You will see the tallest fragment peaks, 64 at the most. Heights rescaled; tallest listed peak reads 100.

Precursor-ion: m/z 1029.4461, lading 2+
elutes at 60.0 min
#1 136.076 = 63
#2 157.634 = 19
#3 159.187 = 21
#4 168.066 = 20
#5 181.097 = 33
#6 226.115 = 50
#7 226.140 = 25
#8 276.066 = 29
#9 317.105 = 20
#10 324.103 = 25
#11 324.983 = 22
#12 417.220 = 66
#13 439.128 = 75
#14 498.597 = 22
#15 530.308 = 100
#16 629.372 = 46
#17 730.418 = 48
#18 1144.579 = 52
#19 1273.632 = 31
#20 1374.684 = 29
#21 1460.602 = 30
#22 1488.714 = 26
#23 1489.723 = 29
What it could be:
  YC(cam)DMNTENGGWTVIQNR (confidence 0.99)
Elemental formula: C85H128N26O30S2; Precursor mass error: +2.2 ppm; Share of listed intensity explained: 70%; Bond coverage: 10 of 16; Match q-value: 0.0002; Source protein: Fibrinogen beta chain (FGB, P02675); Protein's organism: Homo sapiens; Neutral mass: 2056.878 Da
Assignments: 417.220 -> y3, 530.308 -> y4, 629.372 -> y5, 730.418 -> y6, 1144.579 -> y10, 1273.632 -> y11, 1374.684 -> y12, 1488.714 -> y13, 324.103 -> b2, 439.128 -> b3, 276.066 -> internal C(cam)D, 136.076 -> imm Y, 1489.723 -> y13 isotope

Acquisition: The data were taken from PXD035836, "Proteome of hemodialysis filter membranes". The analysed material came from Homo sapiens. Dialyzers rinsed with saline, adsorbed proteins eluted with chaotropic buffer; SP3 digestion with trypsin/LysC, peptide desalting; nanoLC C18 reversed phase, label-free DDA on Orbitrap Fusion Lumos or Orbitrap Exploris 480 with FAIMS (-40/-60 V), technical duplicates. The protease here was trypsin. Which fragmentation method? HCD.